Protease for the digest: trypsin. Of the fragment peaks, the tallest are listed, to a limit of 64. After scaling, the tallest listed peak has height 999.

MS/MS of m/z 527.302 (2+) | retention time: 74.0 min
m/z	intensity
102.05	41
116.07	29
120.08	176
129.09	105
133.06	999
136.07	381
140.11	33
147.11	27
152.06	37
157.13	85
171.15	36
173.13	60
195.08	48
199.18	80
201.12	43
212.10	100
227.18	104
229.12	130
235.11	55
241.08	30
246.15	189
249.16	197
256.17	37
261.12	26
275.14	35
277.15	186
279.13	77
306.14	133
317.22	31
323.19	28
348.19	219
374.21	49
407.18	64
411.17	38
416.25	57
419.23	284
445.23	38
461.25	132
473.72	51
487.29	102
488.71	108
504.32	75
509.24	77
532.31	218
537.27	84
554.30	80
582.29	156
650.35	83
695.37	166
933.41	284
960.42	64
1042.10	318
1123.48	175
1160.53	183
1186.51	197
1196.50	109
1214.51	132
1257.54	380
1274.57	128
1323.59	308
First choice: YLAAYLLLN
Confidence: very high, 99%
Modifications: none
Calculated mass: 1052.5906 Da
Matched intensity: 40%
Bonds covered: 7 of 8
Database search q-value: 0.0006
Peptide ends: one end was not made by the enzyme
Annotated peaks:
102.05	41	?
116.07	29	?
120.08	176	?
129.09	105	?
133.06	999	y1
136.07	381	imm. Y
140.11	33	?
147.11	27	?
152.06	37	?
157.13	85	?
171.15	36	?
173.13	60	?
195.08	48	?
199.18	80	?
201.12	43	?
212.10	100	?
227.18	104	?
229.12	130	y2-NH3
235.11	55	?
241.08	30	?
246.15	189	y2
249.16	197	a2
256.17	37	internal-LAA
261.12	26	?
275.14	35	?
277.15	186	b2
279.13	77	?
306.14	133	internal-AAY
317.22	31	?
323.19	28	?
348.19	219	b3
374.21	49	?
407.18	64	?
411.17	38	?
416.25	57	?
419.23	284	b4
445.23	38	?
461.25	132	?
473.72	51	?
487.29	102	?
488.71	108	?
504.32	75	?
509.24	77	?
532.31	218	?
537.27	84	?
554.30	80	a5
582.29	156	b5
650.35	83	?
695.37	166	b6
933.41	284	?
960.42	64	?
1042.10	318	?
1123.48	175	?
1160.53	183	?
1186.51	197	?
1196.50	109	?
1214.51	132	?
1257.54	380	?
1274.57	128	?
1323.59	308	?